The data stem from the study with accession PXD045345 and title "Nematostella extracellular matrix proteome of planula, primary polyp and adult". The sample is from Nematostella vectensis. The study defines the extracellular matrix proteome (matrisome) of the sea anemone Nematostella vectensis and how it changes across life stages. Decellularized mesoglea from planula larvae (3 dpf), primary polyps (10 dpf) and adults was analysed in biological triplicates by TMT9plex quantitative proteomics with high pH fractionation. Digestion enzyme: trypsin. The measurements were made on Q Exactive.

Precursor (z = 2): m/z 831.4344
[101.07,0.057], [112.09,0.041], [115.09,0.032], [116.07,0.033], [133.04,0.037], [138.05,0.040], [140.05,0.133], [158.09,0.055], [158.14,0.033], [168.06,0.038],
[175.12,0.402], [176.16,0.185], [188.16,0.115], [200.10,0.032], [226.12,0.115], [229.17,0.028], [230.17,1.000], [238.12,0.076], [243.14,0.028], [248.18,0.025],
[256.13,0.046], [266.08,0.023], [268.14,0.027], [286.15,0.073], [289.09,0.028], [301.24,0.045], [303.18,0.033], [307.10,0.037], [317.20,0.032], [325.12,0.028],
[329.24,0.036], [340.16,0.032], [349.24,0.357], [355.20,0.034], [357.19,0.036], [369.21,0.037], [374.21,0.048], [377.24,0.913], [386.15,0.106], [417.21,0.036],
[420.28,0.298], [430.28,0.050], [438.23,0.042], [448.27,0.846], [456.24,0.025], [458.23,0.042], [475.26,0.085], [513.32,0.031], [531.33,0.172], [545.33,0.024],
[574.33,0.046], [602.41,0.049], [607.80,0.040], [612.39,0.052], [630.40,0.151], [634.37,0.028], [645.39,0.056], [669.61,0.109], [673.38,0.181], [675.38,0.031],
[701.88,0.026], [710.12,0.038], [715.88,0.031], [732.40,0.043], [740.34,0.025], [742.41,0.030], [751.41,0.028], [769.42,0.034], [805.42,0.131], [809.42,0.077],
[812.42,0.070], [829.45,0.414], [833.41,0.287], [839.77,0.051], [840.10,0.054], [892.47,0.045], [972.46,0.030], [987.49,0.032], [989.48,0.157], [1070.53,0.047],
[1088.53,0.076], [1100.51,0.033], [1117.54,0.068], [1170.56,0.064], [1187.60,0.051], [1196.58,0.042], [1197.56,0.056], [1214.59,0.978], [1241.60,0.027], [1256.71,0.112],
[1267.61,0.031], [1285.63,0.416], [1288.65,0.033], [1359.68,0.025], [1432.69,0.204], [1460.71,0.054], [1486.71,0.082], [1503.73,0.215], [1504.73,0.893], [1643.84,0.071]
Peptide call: [+229.1629]-FAPQC[+57.0215]PGTVTAQR
Posterior probability: 99%
Modifications: a TMT 6/10/11-plex tag on the N-terminus and carbamidomethylation on C5; Elemental formula: C69[13C]4H117N20[15N]O21S; Precursor mass error: -0.9 ppm; Share of listed intensity explained: 68%; Cleavages seen: 12 of 12; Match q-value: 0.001; Protein: EGF-like domain-containing protein (NEMVEDRAFT_v1g24372, A7SBY7); Location: 52-64; Protein's organism: Nematostella vectensis; Measured neutral mass: 1660.854 Da; Peptide ends: one end was not made by the enzyme
Labelled peaks: Q immonium 101.07; R-NH3 immonium 112.09; C(cam) immonium 133.04; y1-NH3 158.09; y1 175.12; int AQ 200.10; int PQ 226.12; whole tag 230.17; int PGT-H2O 238.12; int PGT 256.13; y2-NH3 286.15; int QC[+57.0215] 289.09; y2 303.18; a1 349.24; int PGTV 355.20; y3-NH3 357.19; y3 374.21; b1 377.24; int PQC[+57.0215] 386.15; a2 420.28; b2 448.27; int PGTVT 456.24; y4-NH3 458.23; y4 475.26; b3 545.33; y5 574.33; y11++ 607.80; a4 645.39; b4 673.38; y6 675.38; y7 732.40; a5 805.42; y8-NH3 812.42; y8 829.45; b5 833.41; y9-NH3 972.46; b7 987.49; y9 989.48; b8-H2O 1070.53; b8 1088.53; y10-NH3 1100.51; y10 1117.54; b9 1187.60; y11-H2O 1196.58; y11-NH3 1197.56; y11 1214.59; y12-H2O 1267.61; y12 1285.63; b10 1288.65; b11 1359.68